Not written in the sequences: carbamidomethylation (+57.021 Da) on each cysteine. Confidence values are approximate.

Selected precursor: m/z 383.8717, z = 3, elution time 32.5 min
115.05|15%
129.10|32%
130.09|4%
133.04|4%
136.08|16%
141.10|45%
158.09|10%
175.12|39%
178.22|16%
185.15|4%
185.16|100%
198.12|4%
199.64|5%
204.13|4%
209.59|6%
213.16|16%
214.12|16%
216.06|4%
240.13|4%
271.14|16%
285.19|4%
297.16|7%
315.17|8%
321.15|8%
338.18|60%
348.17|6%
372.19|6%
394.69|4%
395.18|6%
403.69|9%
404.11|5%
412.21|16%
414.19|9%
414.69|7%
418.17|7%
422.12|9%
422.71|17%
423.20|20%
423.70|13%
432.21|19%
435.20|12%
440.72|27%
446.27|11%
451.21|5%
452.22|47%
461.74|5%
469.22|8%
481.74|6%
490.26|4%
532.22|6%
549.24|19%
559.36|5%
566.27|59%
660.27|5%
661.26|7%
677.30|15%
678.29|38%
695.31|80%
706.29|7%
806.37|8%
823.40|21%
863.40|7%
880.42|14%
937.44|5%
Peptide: LVK[GG]ENNYR
P(correct): 0.99
Modified residues: a diglycine remnant of ubiquitin on K3
Bond coverage: 6 of 7
Taxon: Homo sapiens
Neutral mass: 1148.593 Da
Labelled peaks: 136.08 (imm. Y); 158.09 (y1-NH3); 175.12 (y1); 185.16 (a2); 213.16 (b2); 321.15 (y2-NH3); 338.18 (y2); 372.19 (internal K[GG]E); 435.20 (y3-NH3); 452.22 (y3); 469.22 (y6++); 549.24 (y4-NH3); 566.27 (y4); 677.30 (y5-H2O); 678.29 (y5-NH3); 695.31 (y5); 937.44 (y6)

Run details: Organism of origin: Homo sapiens. Recorded for this sample: strain: HEK293T; material: cells; genotype: mysterin RING finger mutant (H4014N) overexpression; extract: K-ε-GG ubiquitin remnant peptide enrichment. The proteins were cleaved with trypsin. For these measurements the instrument was Orbitrap Fusion Lumos and fragmentation was done by HCD.